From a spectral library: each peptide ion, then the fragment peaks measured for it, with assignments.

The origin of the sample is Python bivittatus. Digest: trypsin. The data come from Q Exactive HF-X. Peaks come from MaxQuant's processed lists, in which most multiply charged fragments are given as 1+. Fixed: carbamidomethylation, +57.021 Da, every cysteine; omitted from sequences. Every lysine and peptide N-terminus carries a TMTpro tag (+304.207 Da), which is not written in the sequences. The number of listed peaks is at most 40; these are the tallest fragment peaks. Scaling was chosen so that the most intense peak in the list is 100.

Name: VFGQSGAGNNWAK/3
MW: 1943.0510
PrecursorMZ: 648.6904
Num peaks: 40
110.072 29
120.081 10 imm. F
159.092 32 imm. W
175.119 6
186.087 5 int. GQ
230.170 16
233.180 9
255.108 5
269.088 6
273.134 6
305.214 24 whole tag
323.225 11
376.288 12 a1
388.288 7
404.283 51 b1
418.299 7
451.320 95 y1
522.357 100 y2
551.351 28 b2
564.404 9
574.388 7
608.373 20 b3
625.399 13
629.395 6
691.409 5 y3-NH3
708.437 27 y3
736.432 34 b4
742.478 5
805.452 26 b5-H2O
823.463 15 b5
862.474 21 b6-H2O
880.485 17 b6
923.529 6 a7
951.522 16 b7
1008.544 9 b8
1121.602 6 y8
1122.587 8 b9
1140.761 11
1236.628 10 b10
1295.882 24
Reliability: very high